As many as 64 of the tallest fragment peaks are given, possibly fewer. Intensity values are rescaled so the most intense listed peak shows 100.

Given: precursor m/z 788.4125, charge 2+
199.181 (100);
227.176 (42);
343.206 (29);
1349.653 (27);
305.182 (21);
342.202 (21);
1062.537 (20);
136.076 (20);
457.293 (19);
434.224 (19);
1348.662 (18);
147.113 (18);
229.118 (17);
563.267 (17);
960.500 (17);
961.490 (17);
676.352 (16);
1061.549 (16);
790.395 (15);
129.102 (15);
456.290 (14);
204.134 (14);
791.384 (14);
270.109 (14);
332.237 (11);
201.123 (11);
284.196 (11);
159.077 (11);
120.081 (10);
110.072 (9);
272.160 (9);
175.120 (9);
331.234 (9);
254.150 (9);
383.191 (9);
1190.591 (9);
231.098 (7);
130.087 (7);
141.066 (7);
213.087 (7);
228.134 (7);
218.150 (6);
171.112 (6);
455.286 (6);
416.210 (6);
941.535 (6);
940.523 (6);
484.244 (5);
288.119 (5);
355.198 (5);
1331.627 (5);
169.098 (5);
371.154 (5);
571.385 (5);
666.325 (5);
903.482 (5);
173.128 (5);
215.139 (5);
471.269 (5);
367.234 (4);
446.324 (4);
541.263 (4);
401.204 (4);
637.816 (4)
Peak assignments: y1-H2O = 129.102, y1-NH3 = 130.087, int GT-H2O = 141.066, y1 = 147.113, int GT = 159.077, int LG = 171.112, a2 = 199.181, y2 = 204.134, int TE-H2O = 213.087, b2 = 227.176, int IN = 228.134, int TE = 231.098, int LGT-H2O = 254.150, int GTE-H2O = 270.109, int LGT = 272.160, b3 = 284.196, int GTE = 288.119, y3 = 305.182, b4-H2O = 367.234, int LGTE = 401.204, y4-H2O = 416.210, y4 = 434.224, y5 = 563.267, y12-NH3 2+ = 637.816, y13-NH3 2+ = 666.325, y6 = 676.352, y7 = 790.395, y8 = 903.482, y9 = 960.500, y10 = 1061.549, y11 = 1190.591, y13-NH3 = 1331.627, y13 = 1348.662
Match: ILGTETGINLEETGK selected as M+1 (65%); alternatively ILGTETGIN[Deamidated]LEETGK (5%)
Precursor neutral mass: 1574.810 Da (M+1 peak)

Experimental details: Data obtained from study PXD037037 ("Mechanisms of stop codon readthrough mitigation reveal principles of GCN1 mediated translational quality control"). The study's record names Caenorhabditis elegans and Homo sapiens. Protease used: trypsin. Acquisition: HCD on Q Exactive HF.